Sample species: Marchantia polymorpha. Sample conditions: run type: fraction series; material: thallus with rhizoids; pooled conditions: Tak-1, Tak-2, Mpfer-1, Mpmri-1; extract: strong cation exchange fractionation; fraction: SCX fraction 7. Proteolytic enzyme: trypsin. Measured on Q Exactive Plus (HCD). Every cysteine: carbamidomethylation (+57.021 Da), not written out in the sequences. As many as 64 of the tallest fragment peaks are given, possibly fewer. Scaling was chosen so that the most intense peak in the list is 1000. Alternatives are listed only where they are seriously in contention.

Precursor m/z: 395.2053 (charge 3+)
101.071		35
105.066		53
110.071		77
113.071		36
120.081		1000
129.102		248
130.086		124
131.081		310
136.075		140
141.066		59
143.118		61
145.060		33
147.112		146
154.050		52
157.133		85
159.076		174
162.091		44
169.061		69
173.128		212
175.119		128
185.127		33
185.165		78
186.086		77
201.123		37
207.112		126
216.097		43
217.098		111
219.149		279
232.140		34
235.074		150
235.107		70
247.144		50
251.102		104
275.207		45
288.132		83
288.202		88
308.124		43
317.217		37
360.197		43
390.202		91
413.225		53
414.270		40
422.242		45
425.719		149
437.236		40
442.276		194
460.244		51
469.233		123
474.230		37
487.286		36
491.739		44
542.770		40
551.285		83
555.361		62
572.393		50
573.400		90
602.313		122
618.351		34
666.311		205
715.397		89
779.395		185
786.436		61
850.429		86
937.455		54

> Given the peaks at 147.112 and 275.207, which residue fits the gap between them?
Gap: 128.095 | Match: lysine (K) | Residue mass: 128.095

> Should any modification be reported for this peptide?
Yes, as follows: oxidation on M8.

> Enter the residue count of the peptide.
10 amino acid residues.

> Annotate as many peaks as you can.
120.08 (F immonium), 131.08 (internal SA-CO), 219.15 (a2), 129.10 (y1-H2O), 666.31 (y5), 779.40 (y6), 159.08 (internal SA), 425.72 (y7++), 147.11 (y1), 207.11 (internal FS-CO), 130.09 (y1-NH3), 469.23 (y8++), 602.31 (y5-CH4SO), 217.10 (internal FS-H2O), 390.20 (y6++), 715.40 (y6-CH4SO), 850.43 (y7), 157.13 (internal AL-CO), 551.29 (y4), 235.11 (internal FS), 786.44 (y7-CH4SO), 141.07 (internal SA-H2O), 937.46 (y8), 247.14 (b2), 422.24 (y3), 275.21 (y2), 542.77 (y9++), 437.24 (y8-CH4SO++), 487.29 (y4-CH4SO), 185.13 (internal AL)

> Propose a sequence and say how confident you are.
VFSALDEM[Oxidation]KK - secure, 99%